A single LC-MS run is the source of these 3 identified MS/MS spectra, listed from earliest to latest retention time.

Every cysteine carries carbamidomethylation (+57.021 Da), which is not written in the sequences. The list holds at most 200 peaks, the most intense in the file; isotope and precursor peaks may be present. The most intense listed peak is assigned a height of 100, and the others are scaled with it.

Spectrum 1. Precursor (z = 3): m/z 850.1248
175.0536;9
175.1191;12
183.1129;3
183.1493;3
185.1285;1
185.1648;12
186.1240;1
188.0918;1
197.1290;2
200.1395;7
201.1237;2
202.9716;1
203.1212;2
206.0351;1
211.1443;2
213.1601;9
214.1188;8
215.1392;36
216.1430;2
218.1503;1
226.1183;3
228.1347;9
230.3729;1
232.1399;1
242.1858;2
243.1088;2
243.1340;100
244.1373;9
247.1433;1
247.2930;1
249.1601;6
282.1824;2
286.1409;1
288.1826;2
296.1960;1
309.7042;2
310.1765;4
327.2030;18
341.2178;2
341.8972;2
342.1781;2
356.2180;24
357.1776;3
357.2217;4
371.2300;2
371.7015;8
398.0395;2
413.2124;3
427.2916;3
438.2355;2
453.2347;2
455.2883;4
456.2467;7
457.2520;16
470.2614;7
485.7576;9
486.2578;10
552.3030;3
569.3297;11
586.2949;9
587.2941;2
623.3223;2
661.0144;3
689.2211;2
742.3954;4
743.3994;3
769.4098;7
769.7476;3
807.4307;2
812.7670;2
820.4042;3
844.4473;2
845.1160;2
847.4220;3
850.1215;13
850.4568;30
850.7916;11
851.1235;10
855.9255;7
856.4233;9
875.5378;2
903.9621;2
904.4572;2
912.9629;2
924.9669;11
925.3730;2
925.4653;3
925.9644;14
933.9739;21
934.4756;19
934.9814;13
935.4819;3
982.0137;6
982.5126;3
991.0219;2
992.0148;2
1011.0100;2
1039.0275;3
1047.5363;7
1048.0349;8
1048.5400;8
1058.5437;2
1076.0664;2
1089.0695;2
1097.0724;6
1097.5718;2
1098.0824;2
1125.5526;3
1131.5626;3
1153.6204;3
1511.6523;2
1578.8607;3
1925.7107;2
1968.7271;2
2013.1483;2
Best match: IEIVNLPISSSGRPDIDREPQGR - secure
Matched peaks: y1 = 175.1191, internal-IS-18 = 183.1129, internal-LP-28 = 183.1493, internal-IV-28 = 185.1648, internal-VN-28 = 186.1240, internal-NL-28 = 200.1395, internal-IS = 201.1237, internal-LP = 211.1443, internal-IV = 213.1601, internal-VN = 214.1188, a2 = 215.1392, a2 M+1 = 216.1430, internal-PQ = 226.1183, internal-NL = 228.1347, y2 = 232.1399, b2 = 243.1340, b2 M+1 = 244.1373, internal-IVN = 327.2030, b3 = 356.2180, b3 M+1 = 357.2217, y6(2+) = 371.7015, a4 = 427.2916, b4 = 455.2883, internal-EIVN = 456.2467, y4 = 457.2520, y8(2+) = 485.7576, y8(2+) M+1 = 486.2578, b5-17 = 552.3030, b5 = 569.3297, y5 = 586.2949, y5 M+1 = 587.2941, y6 = 742.3954, y6 M+1 = 743.3994, y21(3+) = 769.4098, y21(3+) M+1 = 769.7476, precursor-17(3+) = 844.4473, precursor(3+) = 850.1215, precursor(3+) M+1 = 850.4568, precursor(3+) M+2 = 850.7916, precursor(3+) M+3 = 851.1235, y17-18(2+) = 924.9669, y17-18(2+) M+1 = 925.4653, y17(2+) = 933.9739, y17(2+) M+1 = 934.4756, y17(2+) M+2 = 934.9814, y17(2+) M+3 = 935.4819, y19-17(2+) = 1039.0275, y19(2+) = 1047.5363, y19(2+) M+1 = 1048.0349, y19(2+) M+2 = 1048.5400, y20(2+) = 1097.0724, y20(2+) M+1 = 1097.5718, y20(2+) M+2 = 1098.0824, y21(2+) = 1153.6204, b15 = 1578.8607

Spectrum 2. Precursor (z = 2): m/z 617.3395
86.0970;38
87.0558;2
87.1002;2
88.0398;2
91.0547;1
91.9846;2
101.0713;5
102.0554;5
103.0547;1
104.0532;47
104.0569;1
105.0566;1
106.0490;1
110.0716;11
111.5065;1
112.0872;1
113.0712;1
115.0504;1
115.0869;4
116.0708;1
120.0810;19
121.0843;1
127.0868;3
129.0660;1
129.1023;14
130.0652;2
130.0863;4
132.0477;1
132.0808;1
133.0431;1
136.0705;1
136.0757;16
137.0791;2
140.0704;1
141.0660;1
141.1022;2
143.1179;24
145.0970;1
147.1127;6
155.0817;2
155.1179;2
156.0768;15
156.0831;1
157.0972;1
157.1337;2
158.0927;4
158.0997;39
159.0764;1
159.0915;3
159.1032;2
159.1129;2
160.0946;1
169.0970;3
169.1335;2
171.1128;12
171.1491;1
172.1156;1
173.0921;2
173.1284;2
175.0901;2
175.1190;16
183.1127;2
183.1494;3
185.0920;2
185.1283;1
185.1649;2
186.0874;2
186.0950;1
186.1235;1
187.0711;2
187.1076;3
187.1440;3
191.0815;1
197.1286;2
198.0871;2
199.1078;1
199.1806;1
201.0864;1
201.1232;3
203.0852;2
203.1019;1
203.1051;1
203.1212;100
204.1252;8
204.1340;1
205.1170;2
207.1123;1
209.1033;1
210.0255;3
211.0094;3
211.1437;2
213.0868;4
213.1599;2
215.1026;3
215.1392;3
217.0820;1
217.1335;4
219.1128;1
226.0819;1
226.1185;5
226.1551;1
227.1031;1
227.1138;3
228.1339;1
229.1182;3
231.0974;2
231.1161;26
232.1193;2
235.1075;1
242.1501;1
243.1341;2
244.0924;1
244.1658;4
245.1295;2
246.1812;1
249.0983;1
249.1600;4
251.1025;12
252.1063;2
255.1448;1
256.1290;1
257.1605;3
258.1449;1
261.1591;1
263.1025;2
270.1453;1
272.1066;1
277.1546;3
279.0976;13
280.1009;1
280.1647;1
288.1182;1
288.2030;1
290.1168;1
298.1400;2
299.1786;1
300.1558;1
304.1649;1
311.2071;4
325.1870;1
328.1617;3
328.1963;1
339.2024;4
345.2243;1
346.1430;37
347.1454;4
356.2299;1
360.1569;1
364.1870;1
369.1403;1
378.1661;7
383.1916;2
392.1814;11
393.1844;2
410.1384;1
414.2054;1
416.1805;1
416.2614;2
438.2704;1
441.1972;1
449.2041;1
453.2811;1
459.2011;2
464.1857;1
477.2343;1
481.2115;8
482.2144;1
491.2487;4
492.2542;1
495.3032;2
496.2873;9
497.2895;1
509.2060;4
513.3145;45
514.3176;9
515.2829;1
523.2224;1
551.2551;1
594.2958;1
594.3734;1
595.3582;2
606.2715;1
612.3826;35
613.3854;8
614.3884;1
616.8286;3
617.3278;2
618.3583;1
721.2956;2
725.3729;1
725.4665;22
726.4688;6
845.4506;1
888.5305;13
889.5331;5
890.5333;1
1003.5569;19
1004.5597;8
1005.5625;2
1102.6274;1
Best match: MVDYIVPAGIR - secure
Matched peaks: imm. L/I = 86.0970, imm. L/I M+1 = 87.1002, imm. D = 88.0398, internal-AG-28 = 101.0713, imm. M = 104.0532, imm. M M+1 = 105.0566, imm. R-17 = 112.0872, internal-AG = 129.0660, imm. Y = 136.0757, imm. Y M+1 = 137.0791, internal-PA-28 = 141.1022, internal-GI-28 = 143.1179, y1-17 = 158.0927, internal-PA = 169.0970, internal-VP-28 = 169.1335, internal-GI = 171.1128, internal-GI M+1 = 172.1156, y1 = 175.1190, internal-IV-28 = 185.1649, internal-VD-28 = 187.1076, internal-VP = 197.1286, a2 = 203.1212, a2 M+1 = 204.1252, internal-IV = 213.1599, internal-VD = 215.1026, internal-PAG = 226.1185, b2 = 231.1161, b2 M+1 = 232.1193, internal-AGI = 242.1501, internal-YI-28 = 249.1600, internal-DY-28 = 251.1025, internal-DY-28 M+1 = 252.1063, y5(2+) = 257.1605, internal-YI = 277.1546, internal-DY = 279.0976, internal-DY M+1 = 280.1009, y2 = 288.2030, internal-VPAG = 325.1870, y3-17 = 328.1963, internal-PAGI = 339.2024, y3 = 345.2243, b3 = 346.1430, b3 M+1 = 347.1454, internal-VDY = 378.1661, internal-DYI = 392.1814, internal-DYI M+1 = 393.1844, y4 = 416.2614, a4 = 481.2115, a4 M+1 = 482.2144, internal-VDYI = 491.2487, internal-VDYI M+1 = 492.2542, y5-17 = 496.2873, y5-17 M+1 = 497.2895, b4 = 509.2060, y5 = 513.3145, y5 M+1 = 514.3176, y6-17 = 595.3582, y6 = 612.3826, y6 M+1 = 613.3854, y6 M+2 = 614.3884, y7 = 725.4665, y7 M+1 = 726.4688, y8 = 888.5305, y8 M+1 = 889.5331, y8 M+2 = 890.5333, y9 = 1003.5569, y9 M+1 = 1004.5597, y9 M+2 = 1005.5625, y10 = 1102.6274

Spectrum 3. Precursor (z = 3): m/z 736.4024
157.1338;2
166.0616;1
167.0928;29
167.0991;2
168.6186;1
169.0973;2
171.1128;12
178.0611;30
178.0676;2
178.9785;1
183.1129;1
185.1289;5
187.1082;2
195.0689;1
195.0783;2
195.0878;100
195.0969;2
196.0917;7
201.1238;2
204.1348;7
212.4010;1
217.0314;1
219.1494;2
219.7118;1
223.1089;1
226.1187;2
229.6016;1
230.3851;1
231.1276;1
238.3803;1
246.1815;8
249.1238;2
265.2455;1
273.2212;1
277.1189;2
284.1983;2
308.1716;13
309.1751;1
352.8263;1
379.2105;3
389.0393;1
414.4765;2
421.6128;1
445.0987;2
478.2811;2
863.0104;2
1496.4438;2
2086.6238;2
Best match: GHLAVFEEALENVRPAVEVK - probable
Matched peaks: internal-LA-28 = 157.1338, a2 = 167.0928, internal-PA = 169.0973, internal-AV = 171.1128, internal-LA = 185.1289, b2 = 195.0878, b2 M+1 = 196.0917, y2 = 246.1815, internal-FE-28 = 249.1238, internal-FE = 277.1189, internal-LAV = 284.1983, b3 = 308.1716, b3 M+1 = 309.1751, b4 = 379.2105, b5 = 478.2811

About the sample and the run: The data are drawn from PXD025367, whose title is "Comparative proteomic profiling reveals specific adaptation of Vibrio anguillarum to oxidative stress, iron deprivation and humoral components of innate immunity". Sample: Vibrio anguillarum. Enzymatic digestion was performed using trypsin. Spectra were recorded on Q Exactive using HCD fragmentation.